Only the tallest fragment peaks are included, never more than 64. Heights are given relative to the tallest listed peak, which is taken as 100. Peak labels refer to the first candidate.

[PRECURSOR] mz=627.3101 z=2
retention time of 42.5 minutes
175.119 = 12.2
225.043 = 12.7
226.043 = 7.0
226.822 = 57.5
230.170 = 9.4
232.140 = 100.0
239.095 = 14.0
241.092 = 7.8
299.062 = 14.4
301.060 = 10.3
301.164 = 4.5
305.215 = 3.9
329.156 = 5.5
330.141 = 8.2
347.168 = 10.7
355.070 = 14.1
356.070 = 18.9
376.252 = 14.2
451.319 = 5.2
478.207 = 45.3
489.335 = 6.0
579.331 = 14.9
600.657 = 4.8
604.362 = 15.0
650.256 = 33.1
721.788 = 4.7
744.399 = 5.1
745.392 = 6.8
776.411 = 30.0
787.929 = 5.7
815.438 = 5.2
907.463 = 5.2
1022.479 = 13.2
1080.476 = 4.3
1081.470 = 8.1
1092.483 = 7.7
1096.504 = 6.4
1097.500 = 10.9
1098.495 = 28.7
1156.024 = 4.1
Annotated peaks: y2 at 232.140, y4 at 478.207, y6 at 650.256, b5 at 776.411, b3 at 604.362, b1 at 376.252, b7 at 1022.479, y1 at 175.119, y3 at 347.168, y3-NH3 at 330.141, b2 at 489.335, y3-H2O at 329.156, tag ion at 305.215
Matches:
#1 [+304.2071]-ALDGDMN[+0.9840]GR, 0.99
Molecular formula: C44[13C]7H85N13[15N]2O19S
Precursor error: +1.1 ppm
Matched intensity: 50%
Backbone bonds with an ion: 7 of 8
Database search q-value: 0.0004
Observed mass: 1252.606 Da

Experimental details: Cleaved with trypsin. Spectrometer: Orbitrap Fusion Lumos.